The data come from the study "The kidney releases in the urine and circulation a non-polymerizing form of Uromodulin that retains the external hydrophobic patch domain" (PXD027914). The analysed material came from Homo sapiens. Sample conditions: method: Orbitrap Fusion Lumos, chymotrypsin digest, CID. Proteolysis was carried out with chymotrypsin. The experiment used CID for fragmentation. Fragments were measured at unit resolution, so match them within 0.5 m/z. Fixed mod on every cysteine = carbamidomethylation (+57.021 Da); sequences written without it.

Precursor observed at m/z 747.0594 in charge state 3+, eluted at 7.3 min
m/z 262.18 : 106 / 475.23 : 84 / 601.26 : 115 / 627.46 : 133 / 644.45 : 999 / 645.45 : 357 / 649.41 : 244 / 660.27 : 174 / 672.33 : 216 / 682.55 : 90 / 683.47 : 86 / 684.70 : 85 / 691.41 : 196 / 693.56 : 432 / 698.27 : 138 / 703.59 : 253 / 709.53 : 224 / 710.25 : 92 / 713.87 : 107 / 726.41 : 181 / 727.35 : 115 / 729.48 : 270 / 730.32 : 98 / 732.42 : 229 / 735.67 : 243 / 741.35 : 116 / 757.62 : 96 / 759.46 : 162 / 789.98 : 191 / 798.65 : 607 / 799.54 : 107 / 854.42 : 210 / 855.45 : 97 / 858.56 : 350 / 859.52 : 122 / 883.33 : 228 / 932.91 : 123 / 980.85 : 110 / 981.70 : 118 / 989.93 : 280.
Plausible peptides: {"TCNVNHKPSNTKVDKRVEL": 0.99}
Modified residues: only the fixed ones
Elemental formula: C93H159N31O31S
Calculated mass: 2238.1539 Da
Backbone bonds with an ion: 8 of 18
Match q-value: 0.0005
Organism: Homo sapiens
Fragment annotation: 262.18 is b2; 475.23 is b4; 601.26 is y10++; 627.46 is b11++ or y5-NH3; 644.45 is y5; 645.45 is y5 iso1; 682.55 is b12-H2O++; 691.41 is b12++; 693.56 is y12++; 726.41 is b6; 757.62 is y13++; 759.46 is y6; 798.65 is b14++; 854.42 is b7; 855.45 is b7 iso1; 858.56 is y7; 859.52 is y7 iso1; 883.33 is y15++; 989.93 is b17++ or y17++